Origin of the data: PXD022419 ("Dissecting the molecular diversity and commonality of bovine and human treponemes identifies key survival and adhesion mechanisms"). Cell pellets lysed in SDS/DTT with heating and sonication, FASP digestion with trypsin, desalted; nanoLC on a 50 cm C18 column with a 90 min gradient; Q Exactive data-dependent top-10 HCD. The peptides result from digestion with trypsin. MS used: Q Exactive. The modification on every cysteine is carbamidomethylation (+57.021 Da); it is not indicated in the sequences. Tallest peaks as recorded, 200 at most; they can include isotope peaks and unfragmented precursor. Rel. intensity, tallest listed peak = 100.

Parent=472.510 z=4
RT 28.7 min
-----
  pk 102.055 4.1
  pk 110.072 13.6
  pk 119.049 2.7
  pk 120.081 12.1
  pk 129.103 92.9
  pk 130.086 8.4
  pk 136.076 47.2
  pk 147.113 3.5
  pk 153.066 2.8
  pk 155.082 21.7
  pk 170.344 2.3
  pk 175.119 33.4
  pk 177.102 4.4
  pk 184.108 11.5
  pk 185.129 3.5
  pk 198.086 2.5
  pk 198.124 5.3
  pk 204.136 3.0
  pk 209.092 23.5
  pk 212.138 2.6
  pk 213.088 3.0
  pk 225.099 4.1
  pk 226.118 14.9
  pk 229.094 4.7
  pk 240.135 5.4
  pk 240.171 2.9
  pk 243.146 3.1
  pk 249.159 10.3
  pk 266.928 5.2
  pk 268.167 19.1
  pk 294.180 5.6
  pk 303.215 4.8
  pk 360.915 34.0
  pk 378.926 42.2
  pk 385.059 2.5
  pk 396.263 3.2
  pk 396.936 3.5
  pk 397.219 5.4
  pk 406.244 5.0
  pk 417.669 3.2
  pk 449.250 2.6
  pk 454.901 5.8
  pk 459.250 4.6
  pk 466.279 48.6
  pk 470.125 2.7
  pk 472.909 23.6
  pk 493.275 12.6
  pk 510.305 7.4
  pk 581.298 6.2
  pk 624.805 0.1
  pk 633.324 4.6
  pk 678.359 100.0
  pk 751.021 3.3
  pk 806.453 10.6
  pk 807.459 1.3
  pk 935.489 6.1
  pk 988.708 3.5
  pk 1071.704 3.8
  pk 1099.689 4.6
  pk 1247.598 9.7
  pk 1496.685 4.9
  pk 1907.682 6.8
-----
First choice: NKPGILNNTEKPDYKR, probability 0.98
PTMs: none
Molecular formula: C82H135N25O26
Theoretical neutral mass: 1886.0010 Da
Explained intensity: 49%
Backbone bonds with an ion: 9 of 15
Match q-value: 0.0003
Source protein: Putative K(+)-stimulated pyrophosphate-energized sodium pump (hppA, A0AA87NN75)
Observed mass: 1886.011 Da
Order not fixed by the main ion series: N1-K2, P3-G4, L6-T9, P12-D13
Ions assigned: y1 = 175.119 | y2 = 303.215 | y3 = 466.279 | y5 = 678.359 | y6 = 806.453 | y7 = 935.489 | b2 = 243.146 | b4 = 397.219 | b5 = 510.305 | y3-NH3 = 449.250 | y7-H2O++ = 459.250 | y10-NH3 = 1247.598 | b2-NH3 = 226.118 | b5-NH3 = 493.275 | PG internal = 155.082 | PD internal = 213.088 | NN internal = 229.094 | PGI internal = 268.167 | KPGI internal = 396.263 | imm. E = 102.055 | imm. Y = 136.076 | y6 isotope = 807.459